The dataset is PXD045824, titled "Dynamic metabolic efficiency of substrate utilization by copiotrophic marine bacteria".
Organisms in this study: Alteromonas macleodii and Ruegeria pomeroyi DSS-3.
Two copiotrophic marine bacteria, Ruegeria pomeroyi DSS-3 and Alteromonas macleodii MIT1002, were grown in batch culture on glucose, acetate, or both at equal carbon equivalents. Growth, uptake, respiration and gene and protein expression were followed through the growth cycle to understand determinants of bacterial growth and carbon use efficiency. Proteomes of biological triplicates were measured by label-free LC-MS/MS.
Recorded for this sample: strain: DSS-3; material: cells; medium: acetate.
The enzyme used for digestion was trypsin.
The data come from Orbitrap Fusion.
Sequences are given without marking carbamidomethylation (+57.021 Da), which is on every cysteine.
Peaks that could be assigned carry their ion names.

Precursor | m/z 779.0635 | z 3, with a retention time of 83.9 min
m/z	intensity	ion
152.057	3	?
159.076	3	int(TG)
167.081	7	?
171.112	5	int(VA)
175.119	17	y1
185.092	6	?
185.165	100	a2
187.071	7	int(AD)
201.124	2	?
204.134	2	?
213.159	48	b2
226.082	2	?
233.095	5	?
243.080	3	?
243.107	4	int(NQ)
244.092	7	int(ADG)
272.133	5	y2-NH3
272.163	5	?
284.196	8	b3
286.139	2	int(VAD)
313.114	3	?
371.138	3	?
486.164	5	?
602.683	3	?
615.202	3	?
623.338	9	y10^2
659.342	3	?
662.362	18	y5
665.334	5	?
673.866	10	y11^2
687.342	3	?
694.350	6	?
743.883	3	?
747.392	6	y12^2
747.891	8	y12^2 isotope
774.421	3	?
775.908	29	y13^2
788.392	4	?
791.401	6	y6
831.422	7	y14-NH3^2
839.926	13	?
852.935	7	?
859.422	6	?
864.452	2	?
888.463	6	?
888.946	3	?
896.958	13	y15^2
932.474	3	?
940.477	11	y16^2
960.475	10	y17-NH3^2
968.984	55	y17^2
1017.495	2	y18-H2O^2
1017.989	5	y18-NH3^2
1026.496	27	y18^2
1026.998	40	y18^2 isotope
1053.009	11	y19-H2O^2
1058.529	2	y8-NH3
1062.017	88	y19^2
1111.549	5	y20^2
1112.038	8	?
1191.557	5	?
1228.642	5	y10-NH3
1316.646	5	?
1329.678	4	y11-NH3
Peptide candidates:
  LVADGSNQGFTGLQREPYLNR: firm
Modifications: none
Formula: C101H159N31O33
Precursor error: -1.3 ppm
Intensity explained: 81%
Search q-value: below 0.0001
Protein: Amidohydrolase domain protein (SPOA0316, Q5LKR5)
Protein positions: 303-323
Taxon: Ruegeria pomeroyi
Measured neutral mass: 2334.169 Da